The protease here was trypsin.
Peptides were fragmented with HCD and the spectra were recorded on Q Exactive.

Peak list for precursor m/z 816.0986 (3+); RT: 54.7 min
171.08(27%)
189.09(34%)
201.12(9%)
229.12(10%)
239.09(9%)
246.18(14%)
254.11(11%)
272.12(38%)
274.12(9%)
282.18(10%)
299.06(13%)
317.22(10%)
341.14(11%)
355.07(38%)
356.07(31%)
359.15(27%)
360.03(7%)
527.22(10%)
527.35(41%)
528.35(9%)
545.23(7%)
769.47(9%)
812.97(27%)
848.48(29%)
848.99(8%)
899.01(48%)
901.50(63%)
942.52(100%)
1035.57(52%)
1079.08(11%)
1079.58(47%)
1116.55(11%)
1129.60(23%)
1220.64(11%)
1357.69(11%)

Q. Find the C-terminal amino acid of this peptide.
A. K = lysine.

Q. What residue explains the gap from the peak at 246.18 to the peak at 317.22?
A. A gap of 71.04 fits alanine (A), residue mass 71.04.

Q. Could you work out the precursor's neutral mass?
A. The m/z less the proton mass (1.00728), all multiplied by 3, is 2445.274 Da.

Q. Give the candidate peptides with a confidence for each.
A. STTSWSTASVRPSTLDIEPIAVK (very strong)

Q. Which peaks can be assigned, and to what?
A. b2-H2O = 171.08, b2 = 189.09, int(LD-CO) = 201.12, int(LD) = 229.12, y2 = 246.18, b3-H2O = 272.12, int(SW) = 274.12, int(PIA) = 282.18, y3 = 317.22, b4-H2O = 359.15, y5 = 527.35, b5-H2O = 545.23, y15++ = 812.97, y16++ = 848.48, y17++ = 899.01, y18++ = 942.52, y19++ = 1035.57, y20++ = 1079.08, y21++ = 1129.60

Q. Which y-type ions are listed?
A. y2, y3, y5, y15, y16, y17, y18, y19, y20 and y21.